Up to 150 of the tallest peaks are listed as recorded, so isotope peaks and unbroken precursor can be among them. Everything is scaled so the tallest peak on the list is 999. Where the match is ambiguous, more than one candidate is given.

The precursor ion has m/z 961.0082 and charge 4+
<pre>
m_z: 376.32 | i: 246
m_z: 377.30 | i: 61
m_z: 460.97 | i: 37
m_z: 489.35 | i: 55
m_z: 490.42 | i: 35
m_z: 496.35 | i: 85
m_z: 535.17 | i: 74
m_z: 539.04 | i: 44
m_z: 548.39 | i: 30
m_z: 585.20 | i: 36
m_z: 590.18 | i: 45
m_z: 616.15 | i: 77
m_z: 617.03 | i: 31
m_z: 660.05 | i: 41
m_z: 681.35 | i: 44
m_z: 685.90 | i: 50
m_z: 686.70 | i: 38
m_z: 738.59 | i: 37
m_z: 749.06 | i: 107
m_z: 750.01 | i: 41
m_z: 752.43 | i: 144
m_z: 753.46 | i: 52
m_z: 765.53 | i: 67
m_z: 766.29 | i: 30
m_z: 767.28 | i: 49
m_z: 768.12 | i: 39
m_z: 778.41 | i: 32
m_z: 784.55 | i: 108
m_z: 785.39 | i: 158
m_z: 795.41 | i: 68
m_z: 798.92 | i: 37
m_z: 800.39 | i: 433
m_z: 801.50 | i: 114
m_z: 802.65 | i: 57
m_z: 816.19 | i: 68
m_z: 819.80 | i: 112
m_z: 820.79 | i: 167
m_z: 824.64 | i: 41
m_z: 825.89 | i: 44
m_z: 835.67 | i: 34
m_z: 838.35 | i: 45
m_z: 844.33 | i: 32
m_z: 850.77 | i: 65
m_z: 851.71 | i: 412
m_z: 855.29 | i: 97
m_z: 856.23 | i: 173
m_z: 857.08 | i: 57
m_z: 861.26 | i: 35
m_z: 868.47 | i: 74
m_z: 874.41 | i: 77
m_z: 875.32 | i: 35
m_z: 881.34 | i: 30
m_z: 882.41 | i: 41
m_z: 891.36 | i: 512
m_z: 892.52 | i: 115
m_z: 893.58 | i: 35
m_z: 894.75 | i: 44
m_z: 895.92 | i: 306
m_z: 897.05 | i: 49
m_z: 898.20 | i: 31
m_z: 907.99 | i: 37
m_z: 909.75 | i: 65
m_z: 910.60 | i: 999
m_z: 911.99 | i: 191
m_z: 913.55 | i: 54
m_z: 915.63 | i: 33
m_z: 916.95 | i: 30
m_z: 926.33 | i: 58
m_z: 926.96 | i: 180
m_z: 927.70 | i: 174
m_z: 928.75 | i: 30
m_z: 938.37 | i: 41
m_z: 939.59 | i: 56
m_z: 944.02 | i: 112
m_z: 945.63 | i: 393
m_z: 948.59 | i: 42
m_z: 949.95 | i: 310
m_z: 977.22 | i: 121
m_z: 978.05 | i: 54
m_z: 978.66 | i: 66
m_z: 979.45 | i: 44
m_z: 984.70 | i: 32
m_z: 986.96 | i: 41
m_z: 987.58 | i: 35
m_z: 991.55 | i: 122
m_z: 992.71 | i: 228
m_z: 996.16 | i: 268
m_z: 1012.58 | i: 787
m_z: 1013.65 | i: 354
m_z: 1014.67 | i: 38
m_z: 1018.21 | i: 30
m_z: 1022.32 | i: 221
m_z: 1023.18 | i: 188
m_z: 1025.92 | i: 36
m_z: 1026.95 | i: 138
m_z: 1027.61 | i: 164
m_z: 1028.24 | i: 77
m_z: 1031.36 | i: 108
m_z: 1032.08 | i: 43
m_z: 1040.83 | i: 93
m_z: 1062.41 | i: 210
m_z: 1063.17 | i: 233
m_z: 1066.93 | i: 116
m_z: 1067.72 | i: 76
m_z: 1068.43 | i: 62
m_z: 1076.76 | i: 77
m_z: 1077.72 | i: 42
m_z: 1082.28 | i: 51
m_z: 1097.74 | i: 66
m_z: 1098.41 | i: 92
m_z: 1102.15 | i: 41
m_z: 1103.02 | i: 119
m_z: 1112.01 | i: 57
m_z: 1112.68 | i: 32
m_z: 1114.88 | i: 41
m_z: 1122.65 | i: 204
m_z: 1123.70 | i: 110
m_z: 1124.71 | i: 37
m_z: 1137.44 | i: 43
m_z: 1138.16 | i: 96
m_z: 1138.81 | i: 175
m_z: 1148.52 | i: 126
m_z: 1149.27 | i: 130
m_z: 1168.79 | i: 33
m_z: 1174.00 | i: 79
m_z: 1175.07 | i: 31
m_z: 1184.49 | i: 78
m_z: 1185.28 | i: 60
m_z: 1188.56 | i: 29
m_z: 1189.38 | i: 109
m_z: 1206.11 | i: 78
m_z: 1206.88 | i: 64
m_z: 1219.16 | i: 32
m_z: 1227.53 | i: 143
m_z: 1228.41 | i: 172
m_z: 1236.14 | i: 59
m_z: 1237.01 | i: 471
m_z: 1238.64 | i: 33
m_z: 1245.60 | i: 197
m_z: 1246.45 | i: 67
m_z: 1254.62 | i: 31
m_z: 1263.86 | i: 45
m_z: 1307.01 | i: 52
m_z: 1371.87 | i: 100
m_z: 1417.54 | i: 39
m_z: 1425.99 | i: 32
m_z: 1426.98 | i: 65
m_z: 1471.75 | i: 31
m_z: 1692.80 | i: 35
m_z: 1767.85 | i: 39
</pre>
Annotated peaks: 749.06 y14 2+, 784.55 y15 2+ +A, 819.80 y16 2+ +A, 891.36 y18 2+ +AA, 977.22 y20 2+ +TA, 1026.95 y21 2+ +V, 1062.41 y22 2+ +A, 1097.74 y23 2+ +A, 1148.52 y24 2+ +T, 1227.53 y26 2+ +SA, 681.35 b5, 752.43 b6 +A, 991.55 b9 +PAA, 496.35 b9 2+, 1031.36 b22 2+, 1066.93 b23 2+ +A, 1022.32 b22-H2O 2+, 753.46 b6 13C
ID: [TMT6plex]-AIPAVAPAAPAASASATAAVTAAAAAAPALGALC[Carbamidomethyl]AAC[Carbamidomethyl]HER
Estimated confidence: 90%
Molecular formula: C162[13C]4H275N48[15N]O51S2 | Precursor mass error: +1.5 ppm | Explained intensity: 16% | Source protein: ATP-dependent RNA helicase RhlE (PAPYR_6451, A0ABQ8UGM7) | Residues: 1473-1512 | Order taken from the database: A1-V5, P7-A9, P10-A14, S15-A16, T21-A22, A27-R40

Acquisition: Taxon: Paratrimastix pyriformis. The sample: material: cells; tmt channels: differential centrifugation subcellular fractions (LOPIT). Digestion of the proteins employed trypsin. Mass spectrometer: Orbitrap Fusion. Fragmentation method: CID. Fragment m/z values are accurate only to about 0.5.